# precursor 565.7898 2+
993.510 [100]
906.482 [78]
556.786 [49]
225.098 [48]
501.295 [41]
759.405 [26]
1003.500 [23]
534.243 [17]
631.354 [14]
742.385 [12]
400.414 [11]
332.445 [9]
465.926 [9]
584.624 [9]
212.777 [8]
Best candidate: HSFQK(lac)QQR 85%
Elemental formula: C48H75N17O15
Calculated monoisotopic mass: 1129.5629 Da
Intensity explained: 72%
Bonds covered: 4 of 7
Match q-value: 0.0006
Organism: Homo sapiens
Neutral mass: 1129.565 Da
Stretches of unproven order: K5-R8
Annotation:
993.510 [100] (y7)
906.482 [78] (y6)
556.786 [49] (precursor-H2O²⁺)
225.098 [48] (b2)
501.295 [41] (?)
759.405 [26] (y5)
1003.500 [23] (?)
534.243 [17] (?)
631.354 [14] (y4)
742.385 [12] (y5-NH3)
400.414 [11] (?)
332.445 [9] (?)
465.926 [9] (?)
584.624 [9] (?)
212.777 [8] (?)

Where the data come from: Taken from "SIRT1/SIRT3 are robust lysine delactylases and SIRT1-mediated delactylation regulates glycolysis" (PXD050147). Source organism: Homo sapiens. Conditions of this sample: strain: HepG2; material: cells; health: hepatoblastoma; genotype: SIRT1 knockout; extract: lysine lactylation peptide enrichment (pan anti-Kla). Protease: trypsin. Fragmentation by HCD; spectra measured on Q Exactive HF.